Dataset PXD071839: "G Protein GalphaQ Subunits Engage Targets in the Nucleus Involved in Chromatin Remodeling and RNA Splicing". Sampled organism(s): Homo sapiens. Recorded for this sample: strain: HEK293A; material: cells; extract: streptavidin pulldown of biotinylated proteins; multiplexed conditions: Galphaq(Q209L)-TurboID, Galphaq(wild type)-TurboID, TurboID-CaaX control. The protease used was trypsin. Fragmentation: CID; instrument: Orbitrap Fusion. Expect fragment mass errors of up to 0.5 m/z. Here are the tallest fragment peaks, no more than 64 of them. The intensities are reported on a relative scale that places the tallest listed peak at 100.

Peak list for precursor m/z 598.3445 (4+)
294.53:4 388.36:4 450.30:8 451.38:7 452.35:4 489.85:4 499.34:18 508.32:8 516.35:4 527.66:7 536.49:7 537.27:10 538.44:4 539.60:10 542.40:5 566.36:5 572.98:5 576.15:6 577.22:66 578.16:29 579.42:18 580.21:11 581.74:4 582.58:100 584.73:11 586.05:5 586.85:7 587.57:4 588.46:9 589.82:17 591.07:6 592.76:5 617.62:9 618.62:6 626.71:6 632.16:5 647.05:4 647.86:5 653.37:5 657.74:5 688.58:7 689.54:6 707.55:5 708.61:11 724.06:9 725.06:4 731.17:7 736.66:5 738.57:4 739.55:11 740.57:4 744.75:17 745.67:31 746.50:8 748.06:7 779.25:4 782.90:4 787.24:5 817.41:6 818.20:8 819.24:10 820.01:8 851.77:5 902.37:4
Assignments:
* 588.46 = y2
* 817.41 = y4
Putative peptide: [TMTpro]-FK[TMTpro]MPSM[Oxidation]NIQTHK[TMTpro], 70%; else [TMTpro]-FK[TMTpro]M[Oxidation]PSMNIQTHK[TMTpro], 30%
These differ only in where the modification sits.
Protein's organism: Homo sapiens